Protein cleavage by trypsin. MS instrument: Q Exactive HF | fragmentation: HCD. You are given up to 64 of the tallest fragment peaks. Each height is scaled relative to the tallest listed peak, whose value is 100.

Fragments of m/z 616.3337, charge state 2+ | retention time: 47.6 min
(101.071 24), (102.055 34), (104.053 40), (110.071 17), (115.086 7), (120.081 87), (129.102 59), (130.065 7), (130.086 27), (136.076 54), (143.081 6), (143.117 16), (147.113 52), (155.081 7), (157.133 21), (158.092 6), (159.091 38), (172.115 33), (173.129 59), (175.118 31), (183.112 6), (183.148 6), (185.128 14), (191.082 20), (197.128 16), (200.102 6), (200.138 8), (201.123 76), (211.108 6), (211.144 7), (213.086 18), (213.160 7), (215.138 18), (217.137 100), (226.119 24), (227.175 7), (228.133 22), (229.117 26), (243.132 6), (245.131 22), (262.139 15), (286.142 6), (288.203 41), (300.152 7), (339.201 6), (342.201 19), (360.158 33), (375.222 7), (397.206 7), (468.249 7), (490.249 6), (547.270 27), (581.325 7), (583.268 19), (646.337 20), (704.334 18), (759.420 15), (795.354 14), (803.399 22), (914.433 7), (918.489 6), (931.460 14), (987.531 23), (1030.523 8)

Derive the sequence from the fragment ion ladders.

Precursor (2+) at m/z 616.3337: neutral mass 1230.653 Da.

The y series goes from the C-terminus, and its starting value is water plus a proton (19.018):
y1 147.113: +128.095 = K
y2 262.139: +115.026 = D
y3 375.222: +113.083 = L/I
y4 490.249: +115.027 = D
y5 547.270: +57.021 = G
y6 646.337: +99.067 = V
y7 759.420: +113.083 = L/I
y9 987.531: +228.111 = possibly D + L/I, or E + V, or M + P
Delta mass, final y ion to intact peptide (MH+): 244.13 = possibly F + P, or L/I + M

b ladder (N-terminus first), start = proton (1.007):
b2 245.131: +244.124 = possibly F + P, or L/I + M
b3 360.158: +115.027 = D

Given the precursor mass, the b ion at 360.158 and the y ion at 759.420 break bonds that are 113.09 apart: L/I

Putting the steps together: (244.124 Da)DLLVGDLDK. This is not a full sequence. L = Leu or Ile.

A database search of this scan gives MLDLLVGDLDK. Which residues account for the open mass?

ML weighs 244.125, for the gap of 244.124.
Its calculated mass is 1230.653 Da, and the precursor gives 1230.653.

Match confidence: very high, 99%
Annotated peaks: 104.053: Imm-M, 129.102: y1-H2O, 130.086: y1-NH3, 147.113: y1, 217.137: a2, 245.131: b2, 262.139: y2, 342.201: int(LDL), 360.158: b3, 375.222: y3, 490.249: y4, 547.270: y5, 646.337: y6, 759.420: y7, 987.531: y9